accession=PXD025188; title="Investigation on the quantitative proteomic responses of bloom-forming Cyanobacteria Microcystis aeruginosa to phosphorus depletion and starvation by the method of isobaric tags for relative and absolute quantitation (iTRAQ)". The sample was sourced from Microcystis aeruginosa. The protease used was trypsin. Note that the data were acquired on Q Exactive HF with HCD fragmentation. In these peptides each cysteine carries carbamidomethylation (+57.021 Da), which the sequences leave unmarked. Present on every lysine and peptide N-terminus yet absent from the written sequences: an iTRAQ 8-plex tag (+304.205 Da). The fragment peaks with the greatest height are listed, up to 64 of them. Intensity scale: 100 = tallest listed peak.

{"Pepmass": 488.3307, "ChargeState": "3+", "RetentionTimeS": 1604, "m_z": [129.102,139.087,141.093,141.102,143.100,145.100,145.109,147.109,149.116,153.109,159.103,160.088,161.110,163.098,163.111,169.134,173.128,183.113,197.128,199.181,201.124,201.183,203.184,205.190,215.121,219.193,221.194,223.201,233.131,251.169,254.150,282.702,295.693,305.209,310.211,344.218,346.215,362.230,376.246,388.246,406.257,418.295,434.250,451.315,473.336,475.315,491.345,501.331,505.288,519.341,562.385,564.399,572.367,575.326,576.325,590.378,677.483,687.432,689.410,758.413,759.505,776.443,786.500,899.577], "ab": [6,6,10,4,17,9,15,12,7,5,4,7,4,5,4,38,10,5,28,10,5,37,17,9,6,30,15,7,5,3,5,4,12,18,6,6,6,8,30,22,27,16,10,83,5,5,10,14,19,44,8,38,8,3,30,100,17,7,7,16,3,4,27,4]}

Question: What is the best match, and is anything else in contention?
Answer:
#1 TLAPVIIK 0.99

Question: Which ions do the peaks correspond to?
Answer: 451.32 = y1, 564.40 = y2, 282.70 = y2^2, 677.48 = y3, 406.26 = b1, 519.34 = b2, 590.38 = b3, 687.43 = b4, 786.50 = b5, 899.58 = b6, 501.33 = b2-H2O, 572.37 = b3-H2O, 491.35 = a2, 562.39 = a3, 169.13 = PV-CO internal, 197.13 = PV internal, 310.21 = PVI internal, 305.21 = tag ion